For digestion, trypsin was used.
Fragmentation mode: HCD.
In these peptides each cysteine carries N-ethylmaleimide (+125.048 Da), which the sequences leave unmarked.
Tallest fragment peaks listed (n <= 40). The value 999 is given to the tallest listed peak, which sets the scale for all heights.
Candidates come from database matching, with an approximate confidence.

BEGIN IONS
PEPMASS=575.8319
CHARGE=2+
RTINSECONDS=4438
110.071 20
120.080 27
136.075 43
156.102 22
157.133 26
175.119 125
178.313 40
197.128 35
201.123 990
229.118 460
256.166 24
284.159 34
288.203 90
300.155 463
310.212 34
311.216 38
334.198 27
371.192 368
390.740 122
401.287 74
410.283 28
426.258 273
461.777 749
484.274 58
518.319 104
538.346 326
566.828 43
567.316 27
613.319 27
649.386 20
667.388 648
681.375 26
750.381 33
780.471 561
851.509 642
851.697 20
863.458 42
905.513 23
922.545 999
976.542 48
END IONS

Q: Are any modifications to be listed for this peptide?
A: Negative.

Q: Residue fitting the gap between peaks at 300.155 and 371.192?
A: The spacing comes out at 71.037. That corresponds to alanine (A), residue mass 71.037.

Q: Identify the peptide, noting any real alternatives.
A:
1. DIAAIEHLLR, probability 99%

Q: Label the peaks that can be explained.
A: imm(H) 110.071, y1 175.119, a2 201.123, b2 229.118, int. IAA 256.166, y2 288.203, b3 300.155, y5^2 334.198, b4 371.192, y6^2 390.740, y3 401.287, y7^2 426.258, y8^2 461.777, b5 484.274, y9^2 518.319, y4 538.346, parent-18^2 566.828, parent-17^2 567.316, b6 613.319, y5 667.388, b7 750.381, y6 780.471, y7 851.509, b8 863.458, y8-17 905.513, y8 922.545, b9 976.542

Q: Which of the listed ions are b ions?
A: b2, b3, b4, b5, b6, b7, b8 and b9.

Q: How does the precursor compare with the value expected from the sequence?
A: The calculated value is m/z 575.8326, and the resulting error is -1.2 ppm.

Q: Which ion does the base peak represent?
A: Ion: y8. m/z: 922.545. Corresponds to the last 8 residues (AAIEHLLR), charge 1+.